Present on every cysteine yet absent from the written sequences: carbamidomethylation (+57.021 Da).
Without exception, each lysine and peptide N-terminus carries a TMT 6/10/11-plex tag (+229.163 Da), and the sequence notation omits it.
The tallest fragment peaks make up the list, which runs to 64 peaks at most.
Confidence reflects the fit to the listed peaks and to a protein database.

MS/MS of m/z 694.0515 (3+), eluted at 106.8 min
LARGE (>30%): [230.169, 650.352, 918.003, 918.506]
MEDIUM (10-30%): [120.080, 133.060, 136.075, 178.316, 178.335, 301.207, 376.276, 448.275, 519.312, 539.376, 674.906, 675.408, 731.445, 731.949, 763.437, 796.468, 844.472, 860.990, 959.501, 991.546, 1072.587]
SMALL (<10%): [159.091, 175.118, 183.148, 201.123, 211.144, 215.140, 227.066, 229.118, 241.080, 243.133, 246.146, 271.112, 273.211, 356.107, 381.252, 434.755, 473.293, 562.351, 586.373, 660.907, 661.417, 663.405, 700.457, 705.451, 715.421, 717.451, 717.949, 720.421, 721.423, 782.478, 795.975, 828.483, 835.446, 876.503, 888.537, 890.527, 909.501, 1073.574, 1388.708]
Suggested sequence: AFAMIIDKLEEDIN
ID confidence: 0.99
Molecular formula: C88[13C]8H156N18[15N]2O28S; Precursor error: -0.0 ppm; Explained intensity: 44%; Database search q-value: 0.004; Precursor neutral mass: 2079.133 Da; Cleavage: one end was not made by the enzyme; Residues the ladder does not order: I6-D7, E11-D12
Interpreted peaks: y1 = 133.06, y2 = 246.15, b1 = 301.21, b2 = 448.28, b3 = 519.31, b4 = 650.35, b5 = 763.44, b7 = 991.55, b8++ = 674.91, b9++ = 731.45, b10++ = 795.98, b12++ = 918.00, y2-NH3 = 229.12, a1 = 273.21, int. IDK = 586.37, int. DKLE = 715.42, imm. F = 120.08, intact tag = 230.17, b8++ isotope = 675.41, b9++ isotope = 731.95

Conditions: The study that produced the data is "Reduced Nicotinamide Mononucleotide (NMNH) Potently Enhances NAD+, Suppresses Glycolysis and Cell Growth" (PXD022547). The sample derives from Homo sapiens. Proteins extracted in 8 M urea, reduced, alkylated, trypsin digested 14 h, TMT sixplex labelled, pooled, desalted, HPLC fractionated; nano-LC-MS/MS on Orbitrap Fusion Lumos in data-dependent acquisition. Experimental condition: material: cultured cells. The enzyme used for digestion was trypsin. The mass spectrometer used was Orbitrap Fusion Lumos, with HCD as the fragmentation method.